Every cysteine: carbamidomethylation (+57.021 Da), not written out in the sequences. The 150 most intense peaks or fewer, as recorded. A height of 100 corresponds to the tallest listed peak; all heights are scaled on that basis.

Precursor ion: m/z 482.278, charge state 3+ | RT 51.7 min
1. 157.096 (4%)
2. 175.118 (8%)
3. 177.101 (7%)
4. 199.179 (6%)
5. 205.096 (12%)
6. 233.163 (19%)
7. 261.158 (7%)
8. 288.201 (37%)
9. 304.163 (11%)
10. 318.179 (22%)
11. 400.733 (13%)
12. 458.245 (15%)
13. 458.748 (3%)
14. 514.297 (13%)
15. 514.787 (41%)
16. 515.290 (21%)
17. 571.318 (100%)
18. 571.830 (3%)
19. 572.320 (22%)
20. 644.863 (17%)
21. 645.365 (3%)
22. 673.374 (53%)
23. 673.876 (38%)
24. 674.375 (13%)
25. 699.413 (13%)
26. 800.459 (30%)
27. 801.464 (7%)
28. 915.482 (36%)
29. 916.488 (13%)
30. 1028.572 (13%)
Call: VGFLLDTKGPEIR
ID confidence: 99%
Other candidates: none
Calculated monoisotopic mass: 1443.8086 Da
Explained intensity: 98%
Cleavages seen: 11 of 12
Measured neutral mass: 1443.812 Da
Order not shown by the fragments: none
Ions assigned:
- b2, 157.096
- y1, 175.118
- int. GF-CO, 177.101
- int. GF, 205.096
- int. FL-CO, 233.163
- int. FL, 261.158
- y2, 288.201
- b3, 304.163
- int. GFL, 318.179
- y7^2+, 400.733
- y8^2+, 458.245
- y8^2+ 13C, 458.748
- y4, 514.297
- b10^2+, 514.787
- b10^2+ 13C, 515.290
- y5, 571.318
- y5 13C, 572.320
- y11^2+, 644.863
- y11^2+ 13C, 645.365
- y12^2+, 673.374
- y12^2+ 13C, 673.876
- y12^2+ 13C2, 674.375
- y6, 699.413
- y7, 800.459
- y7 13C, 801.464
- y8, 915.482
- y8 13C, 916.488
- b10, 1028.572

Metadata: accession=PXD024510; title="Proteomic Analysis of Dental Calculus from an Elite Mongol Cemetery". The digesting enzyme was trypsin. Which instrument? Q Exactive.